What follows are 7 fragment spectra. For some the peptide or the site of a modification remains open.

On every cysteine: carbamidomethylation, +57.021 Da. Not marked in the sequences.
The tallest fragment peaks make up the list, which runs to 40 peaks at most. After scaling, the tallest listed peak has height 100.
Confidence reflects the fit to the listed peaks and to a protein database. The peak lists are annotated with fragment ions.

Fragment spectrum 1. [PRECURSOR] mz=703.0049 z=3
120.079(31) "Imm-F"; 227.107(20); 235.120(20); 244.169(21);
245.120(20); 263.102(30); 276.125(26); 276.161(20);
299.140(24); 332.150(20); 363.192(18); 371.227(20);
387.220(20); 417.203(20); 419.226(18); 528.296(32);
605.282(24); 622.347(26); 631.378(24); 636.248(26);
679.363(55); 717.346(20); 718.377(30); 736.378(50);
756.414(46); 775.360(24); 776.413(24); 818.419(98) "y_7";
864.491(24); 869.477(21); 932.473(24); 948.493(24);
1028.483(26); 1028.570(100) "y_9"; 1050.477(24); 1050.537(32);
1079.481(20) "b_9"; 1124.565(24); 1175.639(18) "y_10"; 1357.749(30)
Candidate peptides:
#1 EYDNLPEAFPITLEWGGR (0.60)

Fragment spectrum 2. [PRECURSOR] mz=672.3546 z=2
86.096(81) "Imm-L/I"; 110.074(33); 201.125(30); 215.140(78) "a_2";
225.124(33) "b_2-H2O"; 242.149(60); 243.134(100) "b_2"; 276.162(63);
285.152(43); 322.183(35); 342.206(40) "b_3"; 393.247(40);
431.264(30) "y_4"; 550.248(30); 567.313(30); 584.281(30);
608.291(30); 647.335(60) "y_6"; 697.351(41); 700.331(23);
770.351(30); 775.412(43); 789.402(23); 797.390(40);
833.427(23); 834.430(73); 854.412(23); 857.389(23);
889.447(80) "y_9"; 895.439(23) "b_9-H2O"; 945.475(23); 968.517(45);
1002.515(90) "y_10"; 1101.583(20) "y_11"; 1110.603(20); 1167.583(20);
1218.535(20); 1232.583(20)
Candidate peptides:
#1 ELVLNGADTAVNK (0.90)
Matched intensity: 41%
Backbone bonds with an ion: 5 of 12

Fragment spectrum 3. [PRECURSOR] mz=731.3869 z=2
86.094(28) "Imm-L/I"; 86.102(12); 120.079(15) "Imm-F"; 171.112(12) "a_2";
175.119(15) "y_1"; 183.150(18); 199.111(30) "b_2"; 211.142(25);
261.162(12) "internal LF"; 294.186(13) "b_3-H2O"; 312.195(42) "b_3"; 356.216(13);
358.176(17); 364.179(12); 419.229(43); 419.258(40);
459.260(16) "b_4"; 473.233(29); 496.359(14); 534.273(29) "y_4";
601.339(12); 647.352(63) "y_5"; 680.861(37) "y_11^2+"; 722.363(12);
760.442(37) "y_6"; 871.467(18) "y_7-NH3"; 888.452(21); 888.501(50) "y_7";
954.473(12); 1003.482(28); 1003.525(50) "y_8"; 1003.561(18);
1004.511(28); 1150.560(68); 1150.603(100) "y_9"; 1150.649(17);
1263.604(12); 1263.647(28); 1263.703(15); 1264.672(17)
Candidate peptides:
#1 TPLFDQIIDMLR (0.99)
Matched intensity: 53%
Backbone bonds with an ion: 9 of 11

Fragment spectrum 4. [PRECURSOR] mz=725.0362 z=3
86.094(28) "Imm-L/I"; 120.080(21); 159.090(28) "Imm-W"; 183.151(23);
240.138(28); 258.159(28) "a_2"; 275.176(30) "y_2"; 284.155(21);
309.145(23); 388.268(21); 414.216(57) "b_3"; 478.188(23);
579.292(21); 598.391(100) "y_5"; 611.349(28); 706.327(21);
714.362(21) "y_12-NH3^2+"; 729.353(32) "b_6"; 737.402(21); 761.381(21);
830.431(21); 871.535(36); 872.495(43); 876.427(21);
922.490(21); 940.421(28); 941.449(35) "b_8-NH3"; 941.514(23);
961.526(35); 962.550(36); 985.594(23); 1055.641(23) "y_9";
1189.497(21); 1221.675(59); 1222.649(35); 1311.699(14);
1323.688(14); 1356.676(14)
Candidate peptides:
#1 VWQISDQTCAISWPLLQK (0.90)
Matched intensity: 35%
Backbone bonds with an ion: 5 of 17

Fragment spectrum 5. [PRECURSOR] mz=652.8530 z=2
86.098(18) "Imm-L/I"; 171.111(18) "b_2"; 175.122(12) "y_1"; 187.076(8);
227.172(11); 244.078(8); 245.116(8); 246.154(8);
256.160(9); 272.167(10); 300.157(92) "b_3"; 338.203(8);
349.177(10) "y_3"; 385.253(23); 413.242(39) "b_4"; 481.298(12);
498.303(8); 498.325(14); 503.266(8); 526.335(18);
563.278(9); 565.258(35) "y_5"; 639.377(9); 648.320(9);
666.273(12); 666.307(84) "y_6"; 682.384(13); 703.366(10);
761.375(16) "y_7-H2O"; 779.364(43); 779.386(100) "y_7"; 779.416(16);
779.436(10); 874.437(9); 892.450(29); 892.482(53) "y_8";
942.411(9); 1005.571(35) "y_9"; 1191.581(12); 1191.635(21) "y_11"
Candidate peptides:
#1 LGELILTSESSR (0.99)
Matched intensity: 61%
Backbone bonds with an ion: 9 of 11

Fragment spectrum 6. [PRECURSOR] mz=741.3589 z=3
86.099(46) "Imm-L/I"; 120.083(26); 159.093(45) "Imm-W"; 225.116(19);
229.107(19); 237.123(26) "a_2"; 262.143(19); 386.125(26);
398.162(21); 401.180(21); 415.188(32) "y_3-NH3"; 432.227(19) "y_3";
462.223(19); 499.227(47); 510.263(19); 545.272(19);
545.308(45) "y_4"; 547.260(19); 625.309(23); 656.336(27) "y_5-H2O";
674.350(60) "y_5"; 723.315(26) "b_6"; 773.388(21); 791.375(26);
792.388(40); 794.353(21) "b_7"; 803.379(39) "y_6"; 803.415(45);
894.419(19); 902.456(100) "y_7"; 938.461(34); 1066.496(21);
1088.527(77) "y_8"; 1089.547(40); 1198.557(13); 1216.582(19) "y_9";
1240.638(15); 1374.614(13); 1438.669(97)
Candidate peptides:
#1 TYETDLAVLQWVEELEQR (0.90)
Matched intensity: 46%
Backbone bonds with an ion: 9 of 17

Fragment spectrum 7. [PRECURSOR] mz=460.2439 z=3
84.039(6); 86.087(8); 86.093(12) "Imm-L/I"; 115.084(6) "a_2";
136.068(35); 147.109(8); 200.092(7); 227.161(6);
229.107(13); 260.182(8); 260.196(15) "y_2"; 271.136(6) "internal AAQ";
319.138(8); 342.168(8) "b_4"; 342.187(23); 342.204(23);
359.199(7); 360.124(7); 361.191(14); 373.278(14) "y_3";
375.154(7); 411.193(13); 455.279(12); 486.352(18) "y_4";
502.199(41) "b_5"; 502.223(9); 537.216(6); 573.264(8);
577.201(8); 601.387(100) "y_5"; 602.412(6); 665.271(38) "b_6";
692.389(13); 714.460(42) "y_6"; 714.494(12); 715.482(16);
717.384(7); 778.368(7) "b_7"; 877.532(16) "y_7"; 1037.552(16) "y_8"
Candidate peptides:
#1 AAAQCYIDLIIK (0.99)
Matched intensity: 54%
Backbone bonds with an ion: 7 of 11

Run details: Organism of origin: Homo sapiens. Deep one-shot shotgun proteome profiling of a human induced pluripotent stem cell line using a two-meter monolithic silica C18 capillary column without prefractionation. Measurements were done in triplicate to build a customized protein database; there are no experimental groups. Proteins were subjected to digestion with trypsin. The instrument used was TripleTOF 5600.